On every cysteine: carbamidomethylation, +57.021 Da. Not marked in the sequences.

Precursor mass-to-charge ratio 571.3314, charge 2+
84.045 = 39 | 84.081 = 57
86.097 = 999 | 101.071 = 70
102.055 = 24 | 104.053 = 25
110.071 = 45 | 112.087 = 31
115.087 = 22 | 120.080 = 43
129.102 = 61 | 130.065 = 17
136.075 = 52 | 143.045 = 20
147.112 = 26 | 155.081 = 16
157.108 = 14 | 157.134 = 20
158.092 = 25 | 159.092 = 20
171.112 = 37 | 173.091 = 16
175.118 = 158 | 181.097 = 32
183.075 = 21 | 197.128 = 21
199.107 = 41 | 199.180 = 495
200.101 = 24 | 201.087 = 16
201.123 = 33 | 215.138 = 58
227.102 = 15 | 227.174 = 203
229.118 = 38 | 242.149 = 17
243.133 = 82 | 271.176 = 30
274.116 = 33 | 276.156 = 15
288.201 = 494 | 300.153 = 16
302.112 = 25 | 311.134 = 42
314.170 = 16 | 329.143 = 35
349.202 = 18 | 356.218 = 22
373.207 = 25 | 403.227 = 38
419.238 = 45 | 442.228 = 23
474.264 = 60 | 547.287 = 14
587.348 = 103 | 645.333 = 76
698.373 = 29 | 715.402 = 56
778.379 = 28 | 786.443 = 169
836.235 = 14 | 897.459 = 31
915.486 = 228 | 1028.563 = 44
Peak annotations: 84.045 (immonium E-H2O) | 86.097 (immonium L/I) | 101.071 (immonium Q) | 102.055 (immonium E) | 112.087 (immonium R-NH3) | 157.108 (y1-H2O) | 158.092 (y1-NH3) | 173.091 (int EA-CO) | 175.118 (y1) | 183.075 (int EA-H2O) | 199.180 (a2) | 200.101 (int AQ) | 201.087 (int EA) | 201.123 (int DI-CO) | 215.138 (int LE-CO) | 227.174 (b2) | 229.118 (int DI) | 242.149 (int QL) | 243.133 (int LE) | 271.176 (y2-NH3) | 288.201 (y2) | 300.153 (int LAD) | 311.134 (int EAQ-H2O) | 314.170 (int LEA) | 329.143 (int EAQ) | 349.202 (y6-H2O^2) | 356.218 (b3) | 403.227 (y3) | 442.228 (int LEAQ) | 474.264 (y4) | 587.348 (y5) | 698.373 (y6-NH3) | 715.402 (y6) | 786.443 (y7) | 915.486 (y8) | 1028.563 (y9)
Best hit: ILEAQLADIR
Estimated probability: 0.99
Mods: none
Chemical formula: C50H88N14O16
Calculated monoisotopic mass: 1140.6503 Da
Matched intensity: 81%
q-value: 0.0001
Species: Nitrospira moscoviensis
Stretches of unproven order: none

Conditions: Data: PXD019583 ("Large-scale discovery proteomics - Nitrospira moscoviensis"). Species: Nitrospira moscoviensis. Sample details: run type: fraction series; strain: M-1; genome: NZ_CP011801.1; material: cells; medium: NOB mineral salts medium with nitrite; setting: membrane bioreactor, steady state; extract: soluble protein fraction, high pH reversed-phase fractionated; fraction: high pH fraction 4. The digesting enzyme was trypsin. Spectrometer: Q Exactive.